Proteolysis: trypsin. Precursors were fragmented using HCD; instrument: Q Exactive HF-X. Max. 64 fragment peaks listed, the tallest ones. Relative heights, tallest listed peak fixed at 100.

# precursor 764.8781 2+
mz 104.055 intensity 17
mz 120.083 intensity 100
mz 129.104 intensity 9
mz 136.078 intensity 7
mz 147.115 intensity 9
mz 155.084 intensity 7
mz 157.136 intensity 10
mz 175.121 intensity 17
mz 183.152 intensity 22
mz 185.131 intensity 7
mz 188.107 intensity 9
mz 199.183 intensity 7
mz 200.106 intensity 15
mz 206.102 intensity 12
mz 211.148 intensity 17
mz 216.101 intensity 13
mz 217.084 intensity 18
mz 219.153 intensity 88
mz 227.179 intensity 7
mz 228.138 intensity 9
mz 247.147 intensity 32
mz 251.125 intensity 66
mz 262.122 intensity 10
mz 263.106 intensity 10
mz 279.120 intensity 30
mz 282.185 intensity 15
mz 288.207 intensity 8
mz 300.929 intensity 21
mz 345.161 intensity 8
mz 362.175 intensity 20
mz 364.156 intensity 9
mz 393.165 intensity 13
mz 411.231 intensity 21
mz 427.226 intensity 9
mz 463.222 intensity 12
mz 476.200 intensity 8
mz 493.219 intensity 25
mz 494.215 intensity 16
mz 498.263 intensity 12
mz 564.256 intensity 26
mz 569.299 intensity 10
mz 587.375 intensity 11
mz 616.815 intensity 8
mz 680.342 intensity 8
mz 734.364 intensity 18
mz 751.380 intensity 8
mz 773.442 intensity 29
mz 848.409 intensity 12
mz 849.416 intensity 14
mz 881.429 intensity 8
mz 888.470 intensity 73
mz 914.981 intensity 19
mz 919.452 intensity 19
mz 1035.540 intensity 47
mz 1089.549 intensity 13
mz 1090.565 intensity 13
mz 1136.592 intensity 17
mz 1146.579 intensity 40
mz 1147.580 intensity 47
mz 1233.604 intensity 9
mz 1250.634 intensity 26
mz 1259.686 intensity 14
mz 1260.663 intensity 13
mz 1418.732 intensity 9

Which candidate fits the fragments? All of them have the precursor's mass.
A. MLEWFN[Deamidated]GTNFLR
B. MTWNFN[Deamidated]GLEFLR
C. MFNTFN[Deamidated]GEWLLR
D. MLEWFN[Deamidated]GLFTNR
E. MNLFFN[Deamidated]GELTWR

C: MFNTFN[Deamidated]GEWLLR. Looking at matched b and y ions, we get 2 for A, 2 for B, 11 for C, 1 for D and 1 for E.

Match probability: 0.99
Interpreted peaks:
y1 +R: 175.121
y2 +L: 288.207
y4 +WL: 587.375
y6 +GE: 773.442
y7 +N[Deamidated]: 888.470
y8 +F: 1035.540
y9 +T: 1136.592
y10 +N: 1250.634
b2 +MF: 279.120
b3 +N: 393.165
b4 +T: 494.215
y10-NH3: 1233.604
y10-H2O++: 616.815
b4-H2O: 476.200
a2: 251.125
internal TFN[Deamidated]: 364.156
imm(M): 104.055
imm(F): 120.083